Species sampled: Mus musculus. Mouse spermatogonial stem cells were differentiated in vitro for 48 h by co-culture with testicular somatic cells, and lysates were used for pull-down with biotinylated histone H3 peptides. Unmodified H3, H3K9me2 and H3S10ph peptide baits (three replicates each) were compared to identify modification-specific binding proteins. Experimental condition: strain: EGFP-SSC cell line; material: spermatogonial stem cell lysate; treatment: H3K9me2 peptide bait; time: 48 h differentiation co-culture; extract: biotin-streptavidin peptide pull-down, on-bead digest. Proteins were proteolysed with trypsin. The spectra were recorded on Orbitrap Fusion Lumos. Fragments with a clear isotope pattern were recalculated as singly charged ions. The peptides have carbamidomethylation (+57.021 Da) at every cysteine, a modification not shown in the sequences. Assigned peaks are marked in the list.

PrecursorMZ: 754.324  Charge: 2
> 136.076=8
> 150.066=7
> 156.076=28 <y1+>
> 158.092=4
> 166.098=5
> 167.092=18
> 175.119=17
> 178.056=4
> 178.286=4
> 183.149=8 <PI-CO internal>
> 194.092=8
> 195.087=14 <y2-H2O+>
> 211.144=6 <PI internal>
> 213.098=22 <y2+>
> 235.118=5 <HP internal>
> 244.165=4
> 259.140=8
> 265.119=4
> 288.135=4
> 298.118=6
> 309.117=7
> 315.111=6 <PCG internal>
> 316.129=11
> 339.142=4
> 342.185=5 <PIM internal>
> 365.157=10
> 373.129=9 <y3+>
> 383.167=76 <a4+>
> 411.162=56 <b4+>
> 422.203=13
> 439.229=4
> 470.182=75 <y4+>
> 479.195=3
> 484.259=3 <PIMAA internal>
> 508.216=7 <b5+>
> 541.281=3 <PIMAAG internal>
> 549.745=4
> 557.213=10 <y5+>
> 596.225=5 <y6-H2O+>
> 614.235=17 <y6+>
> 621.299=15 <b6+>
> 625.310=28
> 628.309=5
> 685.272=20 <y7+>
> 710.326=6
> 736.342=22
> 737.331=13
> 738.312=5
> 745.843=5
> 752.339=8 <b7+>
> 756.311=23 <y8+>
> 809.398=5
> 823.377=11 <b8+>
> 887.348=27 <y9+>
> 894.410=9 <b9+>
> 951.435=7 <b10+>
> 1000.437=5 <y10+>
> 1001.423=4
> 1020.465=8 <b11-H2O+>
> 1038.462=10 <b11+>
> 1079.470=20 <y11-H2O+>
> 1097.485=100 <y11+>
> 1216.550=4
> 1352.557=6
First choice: TDGHPIMAAGSPCGH 0.99
Mods: only the fixed ones | Calculated mass: 1506.6344 Da | Cleavages seen: 11 of 14 | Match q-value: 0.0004 | From protein: WD repeat domain 36 (Wdr36, Q3TAQ9) | Precursor neutral mass: 1506.633 Da | Termini: one end was not made by the enzyme | Stretches of unproven order: T1-H4